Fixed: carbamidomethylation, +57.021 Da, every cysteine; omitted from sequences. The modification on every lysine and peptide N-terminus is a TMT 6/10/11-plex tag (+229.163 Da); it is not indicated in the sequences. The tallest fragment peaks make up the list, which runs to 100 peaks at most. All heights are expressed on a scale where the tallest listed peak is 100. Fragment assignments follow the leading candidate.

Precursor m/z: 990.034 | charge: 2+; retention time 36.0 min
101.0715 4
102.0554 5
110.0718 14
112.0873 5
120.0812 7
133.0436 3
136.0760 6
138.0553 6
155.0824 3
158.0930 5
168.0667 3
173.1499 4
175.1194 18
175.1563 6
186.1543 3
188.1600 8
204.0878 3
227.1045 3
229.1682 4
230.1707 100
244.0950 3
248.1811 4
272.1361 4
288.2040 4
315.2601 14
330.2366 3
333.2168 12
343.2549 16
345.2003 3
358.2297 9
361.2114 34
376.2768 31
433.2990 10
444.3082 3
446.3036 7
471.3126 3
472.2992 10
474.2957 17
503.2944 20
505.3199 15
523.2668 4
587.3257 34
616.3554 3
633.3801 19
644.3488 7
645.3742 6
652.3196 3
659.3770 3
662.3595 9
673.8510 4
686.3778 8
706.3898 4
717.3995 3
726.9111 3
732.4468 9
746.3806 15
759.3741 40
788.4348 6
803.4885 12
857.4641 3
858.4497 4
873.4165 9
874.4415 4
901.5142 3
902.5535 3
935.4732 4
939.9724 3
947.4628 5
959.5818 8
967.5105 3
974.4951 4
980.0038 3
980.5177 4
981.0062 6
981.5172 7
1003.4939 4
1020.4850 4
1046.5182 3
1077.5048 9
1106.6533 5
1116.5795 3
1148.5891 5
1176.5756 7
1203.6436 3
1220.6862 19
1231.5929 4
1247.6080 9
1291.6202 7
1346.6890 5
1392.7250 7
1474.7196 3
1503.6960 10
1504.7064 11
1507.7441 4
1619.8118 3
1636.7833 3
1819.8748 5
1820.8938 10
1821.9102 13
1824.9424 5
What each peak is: 376.2768 = y1 +K | 505.3199 = y2 +E | 633.3801 = y3 +Q | 732.4468 = y4 +V | 803.4885 = y5 +A | 902.5535 = y6 +V | 959.5818 = y7 +G | 1106.6533 = y8 +F | 1220.6862 = y9 +N | 1392.7250 = y11 +GN(deam) | 1507.7441 = y12 +D | 1636.7833 = y13 +E | 343.2549 = b1 +I | 472.2992 = b2 +E | 587.3257 = b3 +D | 644.3488 = b4 +G | 759.3741 = b5 +N(deam) | 873.4165 = b6 +N | 1020.4850 = b7 +F | 1077.5048 = b8 +G | 1176.5756 = b9 +V | 1247.6080 = b10 +A | 1346.6890 = b11 +V | 1474.7196 = b12 +Q | 616.3554 = y3-NH3 | 1203.6436 = y9-NH3 | 315.2601 = a1 | 444.3082 = a2 | 981.5172 = p-NH3²⁺ | 101.0715 = immonium Q | 102.0554 = immonium E | 120.0812 = immonium F | 230.1707 = cleaved tag
Best match: IEDGN(deam)NFGVAVQEK
Estimated probability: 0.99
Modified residues: deamidation on N5 | Calculated monoisotopic mass: 1978.0413 Da | Share of listed intensity explained: 51% | Cleavages seen: 13 of 13 | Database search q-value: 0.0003 | From protein: Proteasome activator complex subunit 1 (PSME1, Q06323) | Protein positions: 142-155

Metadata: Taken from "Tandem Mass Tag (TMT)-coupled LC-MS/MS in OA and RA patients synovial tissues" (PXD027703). Taxon: Homo sapiens. Quantitative proteomics comparing synovial tissue from rheumatoid arthritis and osteoarthritis patients undergoing joint replacement. Patient samples were pooled into three groups per disease, TMT-labelled, combined into one multiplex and fractionated by high pH reversed phase; each run is one fraction of the mixed sample. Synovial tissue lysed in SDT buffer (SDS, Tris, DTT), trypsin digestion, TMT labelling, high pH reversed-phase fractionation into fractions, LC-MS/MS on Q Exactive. Sample conditions: run type: fraction series; material: synovial tissue; mixed groups: rheumatoid arthritis pools and osteoarthritis pools; extract: high pH reversed-phase peptide fraction. Proteolysis was carried out with trypsin. Spectra were recorded on Q Exactive using HCD fragmentation.